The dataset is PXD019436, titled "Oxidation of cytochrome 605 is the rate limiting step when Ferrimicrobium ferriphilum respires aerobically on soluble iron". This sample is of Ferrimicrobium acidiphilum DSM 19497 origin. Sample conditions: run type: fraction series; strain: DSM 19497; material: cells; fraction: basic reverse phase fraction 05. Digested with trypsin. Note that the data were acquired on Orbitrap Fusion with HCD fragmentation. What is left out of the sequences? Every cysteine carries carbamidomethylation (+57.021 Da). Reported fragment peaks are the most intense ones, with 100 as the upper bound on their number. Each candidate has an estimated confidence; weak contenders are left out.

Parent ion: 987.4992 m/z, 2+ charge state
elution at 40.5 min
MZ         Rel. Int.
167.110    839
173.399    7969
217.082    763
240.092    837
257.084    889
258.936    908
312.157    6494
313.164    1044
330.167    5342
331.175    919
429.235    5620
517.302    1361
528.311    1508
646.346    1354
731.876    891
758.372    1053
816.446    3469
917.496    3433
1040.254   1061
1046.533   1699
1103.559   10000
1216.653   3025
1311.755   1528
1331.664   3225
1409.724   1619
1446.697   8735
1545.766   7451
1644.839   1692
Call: DTIVVDDLGETGLEDAIAK
Assignment confidence: 0.99
Mods: none | Intensity explained: 77% | Bond coverage: 12 of 18 | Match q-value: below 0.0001 | Source protein: 30S ribosomal protein S1 (rpsA, A0A0D8FSJ1) | Residues: 17-35 | Species: Ferrimicrobium acidiphilum | Cleavage: one end was not made by the enzyme | Order not fixed by the main ion series: D1-T2, G12-L13, D15-K19
Explained peaks: 517.302 = y5 | 646.346 = y6 | 816.446 = y8 | 917.496 = y9 | 1046.533 = y10 | 1103.559 = y11 | 1216.653 = y12 | 1331.664 = y13 | 1446.697 = y14 | 1545.766 = y15 | 1644.839 = y16 | 217.082 = b2 | 330.167 = b3 | 429.235 = b4 | 528.311 = b5 | 312.157 = b3-H2O